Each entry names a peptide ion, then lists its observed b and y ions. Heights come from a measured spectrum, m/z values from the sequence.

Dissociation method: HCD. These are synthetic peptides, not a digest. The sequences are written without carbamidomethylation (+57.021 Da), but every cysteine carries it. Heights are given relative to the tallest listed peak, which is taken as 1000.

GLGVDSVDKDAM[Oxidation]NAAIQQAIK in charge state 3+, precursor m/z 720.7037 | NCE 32
1) 147.113[255] "y1"
2) 171.113[606] "b2"
3) 228.134[1000] "b3"
4) 260.197[211] "y2"
5) 294.179[13] "y5^2"
6) 327.203[184] "b4"
7) 331.234[239] "y3"
8) 350.721[24] "y6^2"
9) 386.240[14] "y7^2"
10) 442.230[70] "b5"
11) 459.293[225] "y4"
12) 529.262[56] "b6"
13) 552.298[25] "y10^2"
14) 587.351[430] "y5"
15) 602.779[31] "b12^2"
16) 659.801[27] "b13^2"
17) 695.319[71] "b14^2"
18) 700.435[457] "y6"
19) 709.377[134] "y13^2"
20) 730.838[25] "b15^2"
21) 743.357[41] "b8"
22) 766.891[187] "y14^2"
23) 771.472[803] "y7"
24) 816.425[119] "y15^2"
25) 842.509[204] "y8"
26) 859.941[236] "y16^2"
27) 917.454[517] "y17^2"
28) 956.552[237] "y9"
29) 966.988[56] "y18^2"
30) 986.479[58] "b10"
31) 995.499[259] "y19^2"
32) 1057.516[70] "b11"
33) 1103.588[57] "y10"
34) 1174.625[63] "y11"
35) 1204.551[28] "b12"
36) 1289.652[108] "y12"
37) 1417.747[17] "y13"
38) 1460.669[12] "b15"
39) 1532.774[22] "y14"

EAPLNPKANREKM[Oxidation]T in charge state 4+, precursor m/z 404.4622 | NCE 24
1) 120.066[55] "y1"
2) 201.087[17] "b2"
3) 267.101[22] "y2"
4) 364.194[33] "y9^3"
5) 402.208[84] "y10^3"
6) 433.213[21] "y7^2"
7) 439.903[128] "y11^3"
8) 472.254[1000] "y12^3"
9) 495.933[23] "y13^3"
10) 499.261[18] "b13^3"
11) 545.787[133] "y9^2"
12) 602.809[157] "y10^2"
13) 659.351[50] "y11^2"

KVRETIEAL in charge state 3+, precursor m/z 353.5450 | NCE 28
1) 132.102[1000] "y1"
2) 203.139[87] "y2"
3) 307.685[101] "b5^2"
4) 364.227[396] "b6^2"
5) 428.748[515] "b7^2"
6) 464.267[308] "b8^2"
7) 614.362[137] "b5"
8) 727.446[180] "b6"
9) 856.489[434] "b7"

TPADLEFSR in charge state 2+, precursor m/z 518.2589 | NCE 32
1) 175.119[115] "y1"
2) 199.108[245] "b2"
3) 262.151[41] "y2"
4) 270.145[89] "b3"
5) 326.177[16] "y5^2"
6) 385.172[92] "b4"
7) 409.219[179] "y3"
8) 467.735[1000] "y8^2"
9) 498.256[19] "b5"
10) 538.262[281] "y4"
11) 627.298[16] "b6"
12) 651.346[387] "y5"
13) 766.373[621] "y6"
14) 837.410[840] "y7"
15) 934.463[123] "y8"

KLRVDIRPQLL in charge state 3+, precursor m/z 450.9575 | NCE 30
1) 132.102[421] "y1"
2) 199.647[4] "b3^2"
3) 245.186[117] "y2"
4) 306.695[48] "b5^2"
5) 373.245[5] "y3"
6) 441.288[71] "b7^2"
7) 470.297[26] "y4"
8) 489.814[71] "b8^2"
9) 553.843[1000] "b9^2"
10) 555.343[104] "y9^2"
11) 610.385[598] "b10^2"
12) 611.885[618] "y10^2"
13) 612.383[544] "b5"
14) 626.398[44] "y5"
15) 725.467[8] "b6"
16) 739.482[75] "y6"
17) 854.509[7] "y7"

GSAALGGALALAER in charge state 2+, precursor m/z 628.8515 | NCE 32
1) 145.061[13] "b2"
2) 175.119[66] "y1"
3) 216.098[201] "b3"
4) 287.135[348] "b4"
5) 304.162[24] "y2"
6) 372.224[107] "y7^2"
7) 375.199[65] "y3"
8) 400.219[58] "b5"
9) 429.246[18] "y9^2"
10) 457.241[11] "b6"
11) 485.788[8] "y10^2"
12) 488.283[77] "y4"
13) 514.262[7] "b7"
14) 521.306[4] "y11^2"
15) 559.320[136] "y5"
16) 585.299[12] "b8"
17) 672.404[129] "y6"
18) 698.383[4] "b9"
19) 743.441[65] "y7"
20) 769.420[4] "b10"
21) 800.462[238] "y8"
22) 857.484[1000] "y9"
23) 953.541[4] "b12"
24) 970.568[264] "y10"
25) 1041.605[46] "y11"
26) 1112.642[6] "y12"

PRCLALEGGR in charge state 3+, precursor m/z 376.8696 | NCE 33
1) 175.119[445] "y1"
2) 207.600[129] "b3^2"
3) 232.140[87] "y2"
4) 254.161[150] "b2"
5) 264.142[199] "b4^2"
6) 266.148[30] "y5^2"
7) 289.162[804] "y3"
8) 299.660[115] "b5^2"
9) 414.192[264] "b3"
10) 418.204[1000] "y4"
11) 516.274[36] "y9^2"
12) 527.276[334] "b4"
13) 531.289[584] "y5"
14) 598.313[826] "b5"
15) 602.326[120] "y6"
16) 711.397[99] "b6"

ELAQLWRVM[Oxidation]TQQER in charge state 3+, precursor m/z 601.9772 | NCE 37
1) 175.119[670] "y1"
2) 243.134[422] "b2"
3) 304.162[106] "y2"
4) 314.171[63] "b3"
5) 432.220[152] "y3"
6) 442.230[27] "b4"
7) 532.269[391] "y8^2"
8) 560.279[281] "y4"
9) 625.309[1000] "y9^2"
10) 661.326[356] "y5"
11) 681.851[905] "y10^2"
12) 741.393[85] "b6"
13) 745.880[404] "y11^2"
14) 781.399[580] "y12^2"
15) 808.362[94] "y6"
16) 907.430[110] "y7"
17) 1143.598[29] "b9"